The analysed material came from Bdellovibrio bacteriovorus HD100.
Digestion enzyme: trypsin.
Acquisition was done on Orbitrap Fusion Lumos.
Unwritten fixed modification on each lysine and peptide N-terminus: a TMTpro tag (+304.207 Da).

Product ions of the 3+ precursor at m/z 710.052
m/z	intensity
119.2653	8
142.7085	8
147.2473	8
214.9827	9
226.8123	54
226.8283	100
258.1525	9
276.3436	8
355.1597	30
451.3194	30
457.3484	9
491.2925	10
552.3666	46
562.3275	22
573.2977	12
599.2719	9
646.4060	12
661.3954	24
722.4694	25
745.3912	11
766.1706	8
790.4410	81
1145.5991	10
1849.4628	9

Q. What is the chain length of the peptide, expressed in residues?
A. Number of residues: 14.

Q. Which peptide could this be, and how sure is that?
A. WAVEPGAEMMGLTK
ID confidence: near certain
Alternatives: none

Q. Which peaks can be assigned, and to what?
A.
m/z 790.4410: b4
m/z 552.3666: y2
m/z 355.1597: int(EPGA)
m/z 451.3194: y1
m/z 722.4694: y4
m/z 661.3954: b3
m/z 562.3275: b2
m/z 491.2925: b1

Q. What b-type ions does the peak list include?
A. b1, b2, b3 and b4.